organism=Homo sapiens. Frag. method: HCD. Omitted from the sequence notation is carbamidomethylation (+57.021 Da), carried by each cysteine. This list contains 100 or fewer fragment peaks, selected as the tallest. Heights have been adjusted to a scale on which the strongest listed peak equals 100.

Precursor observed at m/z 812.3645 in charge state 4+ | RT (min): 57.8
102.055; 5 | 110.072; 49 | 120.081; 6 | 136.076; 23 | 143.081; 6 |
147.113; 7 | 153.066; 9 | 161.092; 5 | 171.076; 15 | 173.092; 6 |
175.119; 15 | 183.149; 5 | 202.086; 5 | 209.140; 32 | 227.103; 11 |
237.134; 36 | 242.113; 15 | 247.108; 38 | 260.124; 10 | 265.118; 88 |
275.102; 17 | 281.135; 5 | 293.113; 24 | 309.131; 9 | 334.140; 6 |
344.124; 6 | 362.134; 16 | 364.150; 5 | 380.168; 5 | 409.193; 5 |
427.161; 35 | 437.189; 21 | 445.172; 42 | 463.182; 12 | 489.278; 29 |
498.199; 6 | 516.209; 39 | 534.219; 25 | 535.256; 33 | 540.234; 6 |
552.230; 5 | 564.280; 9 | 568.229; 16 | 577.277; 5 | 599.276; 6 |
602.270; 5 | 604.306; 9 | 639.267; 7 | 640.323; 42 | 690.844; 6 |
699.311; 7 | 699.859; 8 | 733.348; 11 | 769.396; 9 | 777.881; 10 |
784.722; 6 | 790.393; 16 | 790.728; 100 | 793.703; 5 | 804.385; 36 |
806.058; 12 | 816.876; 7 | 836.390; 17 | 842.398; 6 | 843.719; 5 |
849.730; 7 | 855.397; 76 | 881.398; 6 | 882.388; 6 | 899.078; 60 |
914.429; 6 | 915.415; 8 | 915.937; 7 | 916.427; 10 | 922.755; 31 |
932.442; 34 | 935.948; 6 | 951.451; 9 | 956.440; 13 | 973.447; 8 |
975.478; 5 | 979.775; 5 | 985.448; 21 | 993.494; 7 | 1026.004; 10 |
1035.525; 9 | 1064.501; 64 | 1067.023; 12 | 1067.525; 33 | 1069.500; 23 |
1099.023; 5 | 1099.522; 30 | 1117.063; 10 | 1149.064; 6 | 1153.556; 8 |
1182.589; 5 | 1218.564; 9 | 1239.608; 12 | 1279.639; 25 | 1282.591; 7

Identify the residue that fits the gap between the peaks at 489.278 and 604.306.
The step is 115.028; aspartate (D) has residue mass 115.027 and matches it.

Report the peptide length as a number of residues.
Residues: 31.

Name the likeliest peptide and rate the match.
EYSTAMGAGGGHPEAFESSTPLHQAEDSQVR (confidence 0.99)

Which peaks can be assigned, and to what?
102.055 -> a1, 110.072 -> imm(H), 120.081 -> imm(F), 136.076 -> imm(Y), 173.092 -> int TA, 175.119 -> y1, 227.103 -> int PE, 242.113 -> int STA-18, 260.124 -> int STA, 265.118 -> a2, 275.102 -> b2-18, 293.113 -> b2, 309.131 -> int GGGH, 362.134 -> b3-18, 364.150 -> int FES, 463.182 -> b4-18, 489.278 -> y4, 534.219 -> b5-18, 535.256 -> y9^2, 552.230 -> b5, 604.306 -> y5, 640.323 -> y11^2, 690.844 -> y12^2, 733.348 -> y6, 777.881 -> y14^2, 793.703 -> y22^3, 804.385 -> y7, 836.390 -> y24^3, 842.398 -> y15^2, 855.397 -> y25^3, 899.078 -> y26^3, 914.429 -> y8-18, 915.415 -> y8-17, 915.937 -> y16^2, 922.755 -> y27^3, 932.442 -> y8, 951.451 -> y17^2, 956.440 -> y28^3, 985.448 -> y29^3, 1064.501 -> y19^2, 1069.500 -> y9, 1182.589 -> y10, 1218.564 -> y23^2, 1279.639 -> y11, 1282.591 -> y25^2

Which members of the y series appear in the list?
y1, y4, y5, y6, y7, y8, y9, y10, y11, y12, y14, y15, y16, y17, y19, y22, y23, y24, y25, y26, y27, y28 and y29.

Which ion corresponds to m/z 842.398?
m/z 842.398: y15^2, the last 15 residues (ESSTPLHQAEDSQVR), charge 2+.

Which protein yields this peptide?
Alpha-2-macroglobulin-like protein 1 (A2ML1, A8K2U0), residues 700 to 730.